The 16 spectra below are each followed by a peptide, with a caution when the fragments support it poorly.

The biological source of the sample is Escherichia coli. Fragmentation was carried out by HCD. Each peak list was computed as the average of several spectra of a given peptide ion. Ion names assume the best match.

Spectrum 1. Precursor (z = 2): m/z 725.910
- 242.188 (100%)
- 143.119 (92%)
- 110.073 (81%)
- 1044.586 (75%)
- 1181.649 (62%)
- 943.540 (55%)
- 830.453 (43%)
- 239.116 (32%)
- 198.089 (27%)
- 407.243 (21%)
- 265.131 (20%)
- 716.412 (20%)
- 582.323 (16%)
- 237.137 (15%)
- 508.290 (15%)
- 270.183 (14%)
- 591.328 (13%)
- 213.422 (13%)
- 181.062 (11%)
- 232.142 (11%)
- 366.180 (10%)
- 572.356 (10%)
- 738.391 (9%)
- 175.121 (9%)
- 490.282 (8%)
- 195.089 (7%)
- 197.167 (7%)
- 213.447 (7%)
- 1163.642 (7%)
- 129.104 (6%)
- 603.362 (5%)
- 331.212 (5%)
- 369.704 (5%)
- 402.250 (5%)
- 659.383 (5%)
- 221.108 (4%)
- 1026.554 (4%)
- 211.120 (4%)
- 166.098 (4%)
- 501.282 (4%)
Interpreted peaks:
110.073  imm(H)
143.119  a1
175.121  y1
211.120  internal HT-28
221.108  internal HT-18
232.142  y2
237.137  internal VH
239.116  internal HT
242.188  a2
270.183  b2
331.212  y3
402.250  y4
407.243  b3
490.282  b4-18
508.290  b4
572.356  y6
582.323  y12-18(2+)
591.328  y12(2+)
603.362  b5-18
659.383  y7
716.412  y8
830.453  y9
943.540  y10
1044.586  y11
1163.642  y12-18
1181.649  y12
Peptide call: (+57.02)-LVHTLNGSGLAVGR (confident, 99%)

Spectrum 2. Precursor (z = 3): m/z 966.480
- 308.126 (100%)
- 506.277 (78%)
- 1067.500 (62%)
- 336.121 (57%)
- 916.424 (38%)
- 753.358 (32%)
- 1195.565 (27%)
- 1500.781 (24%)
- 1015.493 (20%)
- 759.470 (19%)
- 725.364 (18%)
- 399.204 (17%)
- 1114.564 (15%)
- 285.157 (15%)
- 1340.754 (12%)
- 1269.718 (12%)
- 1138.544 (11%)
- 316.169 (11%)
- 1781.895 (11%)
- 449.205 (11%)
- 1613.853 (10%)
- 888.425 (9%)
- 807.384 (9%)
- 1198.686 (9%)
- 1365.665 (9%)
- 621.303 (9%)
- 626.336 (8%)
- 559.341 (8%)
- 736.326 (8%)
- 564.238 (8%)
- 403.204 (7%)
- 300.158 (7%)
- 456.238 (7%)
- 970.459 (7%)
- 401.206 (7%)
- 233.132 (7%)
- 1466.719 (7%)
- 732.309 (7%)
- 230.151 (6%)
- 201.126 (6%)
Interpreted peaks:
316.169  internal PAF
506.277  y4
621.303  y5
807.384  y6
970.459  y7
1067.500  y8
1138.544  y9
1195.565  y10
1365.665  y12
1466.719  y13
1781.895  y16
Peptide call: VQNT(+42.01)NGVYVVPAFTGLGAPYWDPYAR (probable, 90%)

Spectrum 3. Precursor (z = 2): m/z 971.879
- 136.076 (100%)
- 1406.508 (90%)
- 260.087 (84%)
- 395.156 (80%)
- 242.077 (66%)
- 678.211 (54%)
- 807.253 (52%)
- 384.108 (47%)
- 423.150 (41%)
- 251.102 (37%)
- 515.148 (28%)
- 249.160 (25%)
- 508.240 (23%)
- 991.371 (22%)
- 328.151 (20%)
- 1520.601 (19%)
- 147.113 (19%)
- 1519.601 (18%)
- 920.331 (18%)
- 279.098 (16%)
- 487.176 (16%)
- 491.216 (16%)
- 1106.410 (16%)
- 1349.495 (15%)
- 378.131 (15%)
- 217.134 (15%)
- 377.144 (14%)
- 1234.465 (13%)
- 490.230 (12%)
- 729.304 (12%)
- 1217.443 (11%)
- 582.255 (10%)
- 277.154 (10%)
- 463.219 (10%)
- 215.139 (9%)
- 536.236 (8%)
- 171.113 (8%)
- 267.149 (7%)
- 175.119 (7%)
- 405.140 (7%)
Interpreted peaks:
136.076  imm(Y)
147.113  y1
242.077  b3-18
260.087  b3
395.156  a4
405.140  b4-18
423.150  b4
508.240  a5
536.236  b5
1520.601  y12
Peptide call: GSDYIGDQDAIEYM(+15.99)C(+119.00)K (probable, 90%)

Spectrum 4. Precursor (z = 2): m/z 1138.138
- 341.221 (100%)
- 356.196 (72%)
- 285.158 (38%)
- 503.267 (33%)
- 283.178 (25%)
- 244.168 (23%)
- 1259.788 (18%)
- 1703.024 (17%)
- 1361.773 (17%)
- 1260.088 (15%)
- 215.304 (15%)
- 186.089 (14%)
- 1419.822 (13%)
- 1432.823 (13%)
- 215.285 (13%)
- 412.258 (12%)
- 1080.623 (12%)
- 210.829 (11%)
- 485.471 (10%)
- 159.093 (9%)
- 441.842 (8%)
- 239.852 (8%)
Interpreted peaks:
186.089  b2
244.168  y2
283.178  internal PGK
285.158  b3
341.221  y3
356.196  b4
412.258  y4
503.267  b5
1419.822  y13
Peptide call: (+43.01)-AAVAFAPGKPLEIVEIDVAPPK (probable, 90%)

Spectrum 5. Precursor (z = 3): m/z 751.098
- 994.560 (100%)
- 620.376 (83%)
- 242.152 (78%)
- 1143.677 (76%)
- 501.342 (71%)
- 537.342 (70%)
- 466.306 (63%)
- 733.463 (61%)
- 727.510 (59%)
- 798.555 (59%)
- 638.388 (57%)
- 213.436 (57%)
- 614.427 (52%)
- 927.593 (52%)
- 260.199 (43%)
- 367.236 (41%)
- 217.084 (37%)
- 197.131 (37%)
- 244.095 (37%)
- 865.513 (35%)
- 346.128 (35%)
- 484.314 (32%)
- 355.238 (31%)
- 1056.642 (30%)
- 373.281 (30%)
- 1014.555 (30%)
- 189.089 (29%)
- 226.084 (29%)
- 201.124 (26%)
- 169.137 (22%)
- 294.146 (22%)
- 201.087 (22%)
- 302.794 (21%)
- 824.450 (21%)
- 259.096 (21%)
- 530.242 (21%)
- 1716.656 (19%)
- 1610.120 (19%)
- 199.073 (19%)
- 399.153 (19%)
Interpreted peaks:
260.199  y2
346.128  internal SEE
355.238  internal LIQ
367.236  internal PVVA
373.281  y3
484.314  y4-17
501.342  y4
614.427  y5
620.376  y11-17(2+)
727.510  y6
798.555  y7
927.593  y8
1056.642  y9
1143.677  y10
Peptide call: (+58.01)-LPVVATLNELSEEALIQILK (probable, 90%)

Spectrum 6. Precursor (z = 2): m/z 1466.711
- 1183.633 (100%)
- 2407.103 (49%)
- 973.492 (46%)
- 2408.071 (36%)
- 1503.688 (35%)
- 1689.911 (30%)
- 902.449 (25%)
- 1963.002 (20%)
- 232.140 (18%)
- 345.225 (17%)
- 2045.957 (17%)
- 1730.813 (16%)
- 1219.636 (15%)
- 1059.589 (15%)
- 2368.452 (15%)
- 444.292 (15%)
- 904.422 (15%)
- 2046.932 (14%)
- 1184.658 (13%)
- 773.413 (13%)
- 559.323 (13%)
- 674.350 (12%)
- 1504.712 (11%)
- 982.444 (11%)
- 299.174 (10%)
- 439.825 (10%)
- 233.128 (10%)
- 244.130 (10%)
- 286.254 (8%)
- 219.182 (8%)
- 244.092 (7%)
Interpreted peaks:
232.140  y2
244.092  internal EN
299.174  internal VAQ
345.225  y3
444.292  y4
559.323  y5
674.350  y6
773.413  y7
902.449  y8
973.492  y9
1183.633  y11
2045.957  y17
2046.932  y17 M+1
2407.103  y20
2408.071  y20 M+1
Peptide call: VVAQGAPYTW(+31.99)ENLC(+57.02)QPLAEVDDVLGR (probable, 90%)

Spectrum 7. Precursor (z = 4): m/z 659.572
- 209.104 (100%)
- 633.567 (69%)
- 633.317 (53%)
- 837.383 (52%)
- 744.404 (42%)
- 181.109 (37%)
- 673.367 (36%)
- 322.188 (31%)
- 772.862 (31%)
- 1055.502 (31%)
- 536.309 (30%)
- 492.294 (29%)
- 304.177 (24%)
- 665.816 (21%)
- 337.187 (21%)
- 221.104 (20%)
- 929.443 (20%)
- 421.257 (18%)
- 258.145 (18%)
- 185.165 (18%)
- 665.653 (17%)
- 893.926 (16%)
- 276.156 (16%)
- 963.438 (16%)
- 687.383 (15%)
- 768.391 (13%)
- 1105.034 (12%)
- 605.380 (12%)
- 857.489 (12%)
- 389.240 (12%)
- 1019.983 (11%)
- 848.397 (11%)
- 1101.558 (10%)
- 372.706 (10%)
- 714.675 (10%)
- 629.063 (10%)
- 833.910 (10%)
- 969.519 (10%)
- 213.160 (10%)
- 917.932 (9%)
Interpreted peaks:
181.109  a2
185.165  internal IV-28
209.104  b2
213.160  internal IV
258.145  y2-18
276.156  y2
304.177  b3-18
322.188  b3
337.187  y5(2+)
372.706  y6(2+)
389.240  y3
421.257  b4
492.294  b5
536.309  y4
605.380  b6
673.367  y5
744.404  y6
857.489  y7
1101.558  y9
Peptide call: HAIVAITEHM(+57.02)C(+57.02)DVDELAHFIEK (possible, 60%); or HAIVAITEH(+57.02)MC(+57.02)DVDELAHFIEK (unlikely, 30%); or HAIVAITE(+57.02)HMC(+57.02)DVDELAHFIEK (unlikely, 5%)
Localization is not certain.

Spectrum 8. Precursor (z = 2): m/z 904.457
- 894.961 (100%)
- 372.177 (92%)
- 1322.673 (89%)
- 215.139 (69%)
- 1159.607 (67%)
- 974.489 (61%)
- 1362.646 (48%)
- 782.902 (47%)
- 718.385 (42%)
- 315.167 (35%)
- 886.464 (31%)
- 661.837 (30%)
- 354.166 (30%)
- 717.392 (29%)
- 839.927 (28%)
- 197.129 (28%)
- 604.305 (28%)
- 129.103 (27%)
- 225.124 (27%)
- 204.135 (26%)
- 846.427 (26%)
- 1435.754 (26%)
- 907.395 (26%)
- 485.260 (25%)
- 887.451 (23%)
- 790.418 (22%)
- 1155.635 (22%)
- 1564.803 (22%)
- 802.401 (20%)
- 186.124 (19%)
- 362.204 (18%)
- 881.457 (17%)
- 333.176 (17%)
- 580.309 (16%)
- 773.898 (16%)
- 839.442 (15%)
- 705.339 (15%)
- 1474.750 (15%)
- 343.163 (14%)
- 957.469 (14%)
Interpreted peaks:
129.103  y1-18
186.124  y2-18
204.135  y2
215.139  a2
225.124  b2-18
315.167  y3-18
333.176  y3
354.166  b3-18
372.177  b3
485.260  b4
604.305  y5
717.392  y6
839.927  y13(2+)
846.427  y7
957.469  y8-17
974.489  y8
Peptide call: EIEIYK(+58.01)QELRDEGK (confident, 99%)

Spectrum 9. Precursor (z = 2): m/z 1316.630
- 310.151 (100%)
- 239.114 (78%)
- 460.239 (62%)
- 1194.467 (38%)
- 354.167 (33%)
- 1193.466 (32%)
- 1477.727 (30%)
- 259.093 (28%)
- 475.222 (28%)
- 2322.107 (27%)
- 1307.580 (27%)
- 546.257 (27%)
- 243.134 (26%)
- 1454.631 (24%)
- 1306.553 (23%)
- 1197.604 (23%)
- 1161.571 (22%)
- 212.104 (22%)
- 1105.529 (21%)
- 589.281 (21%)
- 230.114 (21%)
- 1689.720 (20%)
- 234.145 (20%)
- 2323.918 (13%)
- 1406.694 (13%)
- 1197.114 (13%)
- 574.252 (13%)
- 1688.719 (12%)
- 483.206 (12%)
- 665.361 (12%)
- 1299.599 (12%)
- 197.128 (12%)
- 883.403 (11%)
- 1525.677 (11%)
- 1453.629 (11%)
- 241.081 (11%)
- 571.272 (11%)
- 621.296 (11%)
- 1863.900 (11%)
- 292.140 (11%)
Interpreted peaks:
239.114  b2
292.140  b3-18
310.151  b3
621.296  b6
665.361  y6
1105.529  y10
1406.694  y13
1477.727  y14
1863.900  y18
Peptide call: THAPVDF(+0.98)DTAVASTITSHDAGYINK (probable, 90%)

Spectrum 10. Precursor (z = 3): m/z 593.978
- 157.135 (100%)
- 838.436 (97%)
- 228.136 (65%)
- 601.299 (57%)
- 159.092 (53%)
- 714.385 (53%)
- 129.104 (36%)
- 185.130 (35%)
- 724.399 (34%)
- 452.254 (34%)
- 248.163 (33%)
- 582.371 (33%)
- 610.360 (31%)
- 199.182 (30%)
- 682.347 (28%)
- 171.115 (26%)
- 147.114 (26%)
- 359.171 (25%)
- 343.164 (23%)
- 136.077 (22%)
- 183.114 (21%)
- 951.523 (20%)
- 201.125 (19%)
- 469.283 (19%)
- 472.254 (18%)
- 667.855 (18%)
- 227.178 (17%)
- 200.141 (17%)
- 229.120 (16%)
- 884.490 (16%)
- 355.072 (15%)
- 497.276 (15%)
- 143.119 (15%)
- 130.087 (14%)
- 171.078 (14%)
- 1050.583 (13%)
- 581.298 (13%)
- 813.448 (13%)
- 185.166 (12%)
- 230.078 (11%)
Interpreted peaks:
129.104  y1-18
130.087  y1-17
147.114  y1
248.163  y2
452.254  y4
581.298  y5
682.347  y6
838.436  y8
951.523  y9
1050.583  y10
Peptide call: (+100.02)-ALLNSMVIGVTEGFTK (confident, 99%)

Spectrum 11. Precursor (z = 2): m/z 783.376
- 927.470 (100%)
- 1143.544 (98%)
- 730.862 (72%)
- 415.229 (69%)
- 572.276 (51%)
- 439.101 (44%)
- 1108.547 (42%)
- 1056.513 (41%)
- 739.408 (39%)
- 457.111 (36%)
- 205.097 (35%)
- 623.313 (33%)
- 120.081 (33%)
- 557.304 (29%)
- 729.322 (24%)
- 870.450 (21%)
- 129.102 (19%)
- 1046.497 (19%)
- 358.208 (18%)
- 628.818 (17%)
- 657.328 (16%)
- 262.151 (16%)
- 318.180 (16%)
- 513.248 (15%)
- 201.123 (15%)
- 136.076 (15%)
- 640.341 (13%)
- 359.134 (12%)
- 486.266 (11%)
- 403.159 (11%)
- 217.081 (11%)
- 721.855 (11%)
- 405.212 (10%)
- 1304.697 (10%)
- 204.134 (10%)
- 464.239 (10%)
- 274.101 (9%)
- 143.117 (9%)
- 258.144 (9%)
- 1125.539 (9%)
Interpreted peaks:
120.081  imm(F)
129.102  y1-18
204.134  y2
205.097  b2
258.144  internal GIS
274.101  internal SEG
318.180  b3
358.208  y4
405.212  b4
415.229  y5
486.266  y6
557.304  y7
Peptide call: FGISEGM(+57.02)VMAAGPGGK (possible, 50%); or FGISEGMVM(+57.02)AAGPGGK (possible, 45%)
Localization is not certain.

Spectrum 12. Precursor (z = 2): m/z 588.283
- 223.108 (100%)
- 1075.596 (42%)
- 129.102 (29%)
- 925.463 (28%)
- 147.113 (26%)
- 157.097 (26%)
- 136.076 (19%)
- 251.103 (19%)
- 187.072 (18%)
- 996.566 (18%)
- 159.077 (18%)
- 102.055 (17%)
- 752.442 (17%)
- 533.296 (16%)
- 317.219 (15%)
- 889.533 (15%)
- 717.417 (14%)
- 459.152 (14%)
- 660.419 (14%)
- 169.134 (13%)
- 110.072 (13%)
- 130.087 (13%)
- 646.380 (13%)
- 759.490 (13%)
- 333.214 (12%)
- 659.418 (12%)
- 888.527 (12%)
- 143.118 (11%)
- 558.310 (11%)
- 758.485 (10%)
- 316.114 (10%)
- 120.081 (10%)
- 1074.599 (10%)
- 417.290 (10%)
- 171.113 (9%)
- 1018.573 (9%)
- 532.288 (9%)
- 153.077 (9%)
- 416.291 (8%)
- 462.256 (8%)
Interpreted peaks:
102.055  imm(E)
129.102  y1-18
130.087  y1-17
136.076  imm(Y)
147.113  y1
223.108  a2
251.103  b2
333.214  y3
459.152  b3
462.256  y4
533.296  y5
646.380  y6
717.417  y7
925.463  y8
Peptide call: SYY(+44.99)ALAESVK (confident, 99%)

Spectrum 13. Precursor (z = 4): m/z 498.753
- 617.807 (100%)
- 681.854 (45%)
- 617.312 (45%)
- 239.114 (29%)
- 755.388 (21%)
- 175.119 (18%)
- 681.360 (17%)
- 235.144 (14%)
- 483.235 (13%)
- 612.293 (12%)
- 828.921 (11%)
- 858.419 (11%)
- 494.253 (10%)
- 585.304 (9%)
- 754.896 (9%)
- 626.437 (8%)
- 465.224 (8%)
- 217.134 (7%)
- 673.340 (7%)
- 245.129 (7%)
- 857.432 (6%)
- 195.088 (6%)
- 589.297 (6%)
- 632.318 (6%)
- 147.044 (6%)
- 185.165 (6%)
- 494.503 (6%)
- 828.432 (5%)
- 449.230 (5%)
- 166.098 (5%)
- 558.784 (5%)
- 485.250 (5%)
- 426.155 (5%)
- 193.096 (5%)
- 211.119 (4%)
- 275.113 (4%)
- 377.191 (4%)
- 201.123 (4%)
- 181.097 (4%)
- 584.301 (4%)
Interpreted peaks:
175.119  y1
211.119  a2
217.134  internal PF-28
239.114  b2
245.129  internal PF
377.191  internal GYR
465.224  b4-18
483.235  b4
485.250  y3
494.253  prec-18(4+)
494.503  prec-17(4+)
558.784  b9-18(2+)
585.304  y13(3+)
589.297  y8(2+)
612.293  b5-18
617.807  y9(2+)
673.340  y10-17(2+)
681.854  y10(2+)
755.388  y11(2+)
828.921  y12(2+)
858.419  y6
Peptide call: HTPFFKGYRPQF(+0.98)YFR (confident, 99%)

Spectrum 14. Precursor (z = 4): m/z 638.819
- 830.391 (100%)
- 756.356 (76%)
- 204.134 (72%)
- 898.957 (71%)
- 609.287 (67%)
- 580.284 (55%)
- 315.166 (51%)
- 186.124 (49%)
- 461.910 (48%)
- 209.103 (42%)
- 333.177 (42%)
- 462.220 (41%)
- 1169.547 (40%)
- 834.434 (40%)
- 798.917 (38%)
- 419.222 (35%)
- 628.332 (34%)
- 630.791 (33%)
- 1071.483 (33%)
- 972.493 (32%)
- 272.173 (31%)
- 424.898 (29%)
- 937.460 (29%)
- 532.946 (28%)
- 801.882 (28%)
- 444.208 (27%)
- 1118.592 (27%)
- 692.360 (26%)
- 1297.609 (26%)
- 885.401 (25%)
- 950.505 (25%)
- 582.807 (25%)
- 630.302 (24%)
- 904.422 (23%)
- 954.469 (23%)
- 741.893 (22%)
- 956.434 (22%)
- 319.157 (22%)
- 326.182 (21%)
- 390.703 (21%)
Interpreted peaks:
186.124  b2
204.134  y2
209.103  internal AH
315.166  b3
333.177  y3
444.208  y4-18
461.910  b12(3+)
462.220  y4
532.946  b14(3+)
580.284  b5
609.287  y5
628.332  b11(2+)
692.360  b12(2+)
741.893  b13(2+)
756.356  y6
798.917  b14(2+)
801.882  y14(2+)
834.434  b15(2+)
885.401  y7
898.957  b16(2+)
937.460  y16(2+)
950.505  b8
956.434  y8
972.493  b17(2+)
1118.592  b10
1169.547  y10
1297.609  y11
Peptide call: GKEQHVT(+57.02)IPAHQVNAEFFEEGK (confident, 99%)

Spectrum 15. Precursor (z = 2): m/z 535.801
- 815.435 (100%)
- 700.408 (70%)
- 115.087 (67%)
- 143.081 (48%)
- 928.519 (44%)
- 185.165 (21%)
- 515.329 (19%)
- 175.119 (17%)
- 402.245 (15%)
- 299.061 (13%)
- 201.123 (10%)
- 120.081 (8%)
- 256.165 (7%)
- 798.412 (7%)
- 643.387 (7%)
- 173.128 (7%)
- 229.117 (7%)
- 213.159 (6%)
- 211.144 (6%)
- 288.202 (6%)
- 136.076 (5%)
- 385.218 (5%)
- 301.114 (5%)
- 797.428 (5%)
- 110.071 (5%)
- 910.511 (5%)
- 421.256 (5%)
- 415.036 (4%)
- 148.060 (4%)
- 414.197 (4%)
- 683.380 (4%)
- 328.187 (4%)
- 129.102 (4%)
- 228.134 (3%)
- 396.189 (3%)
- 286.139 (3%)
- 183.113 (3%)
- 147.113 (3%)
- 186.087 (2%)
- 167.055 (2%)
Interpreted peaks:
115.087  a1
143.081  b1
175.119  y1
186.087  internal GQ
201.123  internal ID-28
228.134  internal IN
229.117  internal ID
256.165  b2
286.139  internal IDG
288.202  y2
301.114  internal DGQ
385.218  y3-17
402.245  y3
414.197  internal IDGQ
515.329  y4
643.387  y5
683.380  y6-17
700.408  y6
797.428  y7-18
798.412  y7-17
815.435  y7
910.511  y8-18
928.519  y8
Peptide call: (+43.01)-VIDGQINLR (confident, 99%)

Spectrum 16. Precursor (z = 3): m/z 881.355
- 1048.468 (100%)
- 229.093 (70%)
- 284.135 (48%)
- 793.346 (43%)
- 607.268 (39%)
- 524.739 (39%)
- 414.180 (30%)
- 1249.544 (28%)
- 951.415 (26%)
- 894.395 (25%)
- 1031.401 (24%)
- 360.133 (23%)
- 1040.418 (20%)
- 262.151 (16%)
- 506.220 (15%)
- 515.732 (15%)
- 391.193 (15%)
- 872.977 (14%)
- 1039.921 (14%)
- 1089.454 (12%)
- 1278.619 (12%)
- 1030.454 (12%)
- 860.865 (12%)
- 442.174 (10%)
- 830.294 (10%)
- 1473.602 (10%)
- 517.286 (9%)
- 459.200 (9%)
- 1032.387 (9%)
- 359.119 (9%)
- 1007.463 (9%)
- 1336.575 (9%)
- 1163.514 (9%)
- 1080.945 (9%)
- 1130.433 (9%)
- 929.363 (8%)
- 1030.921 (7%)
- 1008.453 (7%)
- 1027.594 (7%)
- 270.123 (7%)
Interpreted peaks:
229.093  b3
262.151  y2
359.119  internal DQD
360.133  b4
391.193  y3
442.174  b5-17
459.200  b5
506.220  y4
515.732  y9-18(2+)
524.739  y9(2+)
607.268  y5
793.346  y6
894.395  y7
951.415  y8
1030.454  y9-18
1048.468  y9
1249.544  y11
1336.575  y12
Peptide call: GGNMVDQDWM(+57.02)DSSNPGTWTDESR (likely, 75%); or GGNMVDQD(+57.02)WMDSSNPGTWTDESR (unlikely, 10%); or GGNMVD(+57.02)QDWMDSSNPGTWTDESR (unlikely, 10%); or GGNMVDQDWMD(+57.02)SSNPGTWTDESR (unlikely, 10%)
Localization is not certain.